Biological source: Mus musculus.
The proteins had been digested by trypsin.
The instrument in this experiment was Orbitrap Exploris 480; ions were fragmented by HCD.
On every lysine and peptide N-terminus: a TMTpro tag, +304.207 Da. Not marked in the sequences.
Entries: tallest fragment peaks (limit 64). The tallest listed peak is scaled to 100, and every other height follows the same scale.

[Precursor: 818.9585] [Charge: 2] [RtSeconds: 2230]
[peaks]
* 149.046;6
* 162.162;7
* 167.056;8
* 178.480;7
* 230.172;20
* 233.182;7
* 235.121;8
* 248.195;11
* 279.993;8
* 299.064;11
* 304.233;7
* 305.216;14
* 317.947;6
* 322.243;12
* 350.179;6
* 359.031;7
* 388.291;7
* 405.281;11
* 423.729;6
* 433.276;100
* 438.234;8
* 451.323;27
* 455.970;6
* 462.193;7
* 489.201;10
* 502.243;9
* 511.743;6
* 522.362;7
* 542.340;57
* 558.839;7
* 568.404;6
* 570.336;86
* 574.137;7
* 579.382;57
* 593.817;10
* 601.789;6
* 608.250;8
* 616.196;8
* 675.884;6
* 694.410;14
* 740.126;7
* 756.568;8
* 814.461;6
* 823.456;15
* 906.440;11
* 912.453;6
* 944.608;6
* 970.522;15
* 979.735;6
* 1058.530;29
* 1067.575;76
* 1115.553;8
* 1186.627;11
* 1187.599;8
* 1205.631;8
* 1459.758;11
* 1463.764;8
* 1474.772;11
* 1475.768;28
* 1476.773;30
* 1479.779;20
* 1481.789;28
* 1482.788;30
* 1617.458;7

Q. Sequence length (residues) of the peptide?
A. Its length is 9 residues.

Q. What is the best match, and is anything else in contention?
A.
1. QHPFEDGAK: high, 99%

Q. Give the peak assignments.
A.
  235.121 internal-HP
  305.216 tag ion
  405.281 a1
  433.276 b1
  451.323 y1
  489.201 internal-PFED
  522.362 y2
  542.340 a2
  570.336 b2
  579.382 y3
  593.817 y8-18(2+)
  694.410 y4
  814.461 b4
  823.456 y5
  970.522 y6
  1058.530 b6
  1067.575 y7
  1115.553 b7
  1186.627 y8-18
  1187.599 y8-17

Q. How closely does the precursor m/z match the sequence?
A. Theoretical m/z = 818.9506, thus error = +9.7 ppm.